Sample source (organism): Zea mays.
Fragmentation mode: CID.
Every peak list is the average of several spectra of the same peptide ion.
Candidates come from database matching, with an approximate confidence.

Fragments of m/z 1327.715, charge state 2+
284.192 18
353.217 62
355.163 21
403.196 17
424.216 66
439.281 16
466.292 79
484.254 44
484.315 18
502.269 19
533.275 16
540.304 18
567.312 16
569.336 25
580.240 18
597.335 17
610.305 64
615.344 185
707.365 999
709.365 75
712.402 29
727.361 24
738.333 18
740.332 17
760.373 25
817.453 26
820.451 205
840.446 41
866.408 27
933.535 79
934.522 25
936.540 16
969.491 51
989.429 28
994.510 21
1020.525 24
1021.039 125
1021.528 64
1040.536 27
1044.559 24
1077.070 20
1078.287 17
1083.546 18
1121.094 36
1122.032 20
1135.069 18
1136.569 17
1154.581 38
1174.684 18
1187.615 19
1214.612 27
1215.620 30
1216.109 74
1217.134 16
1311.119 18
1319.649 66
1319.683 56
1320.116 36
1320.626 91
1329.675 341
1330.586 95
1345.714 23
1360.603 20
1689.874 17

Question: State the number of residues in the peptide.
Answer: Its length is 24 residues.

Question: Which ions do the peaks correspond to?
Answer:
b3 284.192
internal PQE 355.163
internal ALMS 403.196
y3 424.216
b5-H2O 484.254
b5 502.269
b6-H2O 597.335
y5 610.305
b6 615.344
y6 707.365
b7 712.402
y7 820.451
b8 840.446
y8 933.535
b9 969.491
y18(2+) 1020.525
b10 1040.536
y19(2+) 1077.070
b11-H2O 1136.569
b11 1154.581
y10 1174.684

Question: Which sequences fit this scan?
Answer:
1) VALMSLPQEANPTQQLLLPSVNYK (0.99)

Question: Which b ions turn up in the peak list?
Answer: b3, b5, b6, b7, b8, b9, b10 and b11.

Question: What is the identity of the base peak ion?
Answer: For m/z 707.365, the assignment is y6: the last 6 residues (PSVNYK), charge 1+.